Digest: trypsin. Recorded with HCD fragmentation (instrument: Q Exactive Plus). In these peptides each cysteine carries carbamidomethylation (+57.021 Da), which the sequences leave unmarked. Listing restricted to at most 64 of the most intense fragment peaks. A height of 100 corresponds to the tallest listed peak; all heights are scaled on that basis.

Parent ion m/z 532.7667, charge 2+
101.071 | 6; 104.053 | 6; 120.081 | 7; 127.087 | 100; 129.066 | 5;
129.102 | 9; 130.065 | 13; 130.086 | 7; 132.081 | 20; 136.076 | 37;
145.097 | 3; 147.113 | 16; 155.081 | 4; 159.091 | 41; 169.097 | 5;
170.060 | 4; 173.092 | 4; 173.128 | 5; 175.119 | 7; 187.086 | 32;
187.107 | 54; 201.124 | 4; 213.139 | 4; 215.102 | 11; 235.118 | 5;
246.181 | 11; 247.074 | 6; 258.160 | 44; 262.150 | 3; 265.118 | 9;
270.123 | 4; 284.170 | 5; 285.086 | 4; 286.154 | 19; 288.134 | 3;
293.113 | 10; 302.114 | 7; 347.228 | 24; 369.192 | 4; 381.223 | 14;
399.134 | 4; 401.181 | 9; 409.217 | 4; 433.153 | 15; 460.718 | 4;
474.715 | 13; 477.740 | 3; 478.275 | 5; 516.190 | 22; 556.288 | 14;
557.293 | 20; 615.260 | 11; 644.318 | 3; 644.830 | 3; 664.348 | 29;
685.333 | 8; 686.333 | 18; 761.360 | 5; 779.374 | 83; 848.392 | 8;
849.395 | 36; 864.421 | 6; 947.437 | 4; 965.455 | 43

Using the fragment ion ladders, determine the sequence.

In neutral form, the 2+ precursor at m/z 532.7667 has a mass of 1063.519 Da.

Take water plus a proton (19.018) as the start and read the y series from the C-terminus:
y1 147.113: +128.095 = K
y2 246.181: +99.068 = V
y3 347.228: +101.047 = T
y5 664.348: +317.120 = maybe M + W; order not shown
y6 779.374: +115.026 = D
y7 965.455: +186.081 = W
Delta mass, final y ion to intact peptide (MH+): 99.07 = V

b series, read from the N-terminus, beginning at a proton (1.007):
b2 286.154: +285.147 = maybe E + R, or V + W; order not shown
b3 401.181: +115.027 = D

From these steps alone: VWD[gap 317.120]TVK.

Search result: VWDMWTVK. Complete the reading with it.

- MW: calculated 317.120, observed 317.120
Total: 1063.516 Da calculated, 1063.519 Da from the precursor.

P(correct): 99%
Explained peaks: [(779.374, "y6"), (258.160, "a2"), (965.455, "y7"), (159.091, "W immonium"), (664.348, "y5"), (347.228, "y3"), (286.154, "b2"), (147.113, "y1"), (433.153, "int(WDM)"), (474.715, "y7-17^2+"), (246.181, "y2"), (129.102, "y1-18"), (401.181, "b3"), (130.086, "y1-17"), (104.053, "M immonium"), (761.360, "y6-18"), (947.437, "y7-18")]
Looks chimeric with: DVYEFFSR (2+), giving y1 175.119, b2 215.102, y2 262.150, y3 409.217, y4 556.288, y5 685.333, y6 848.392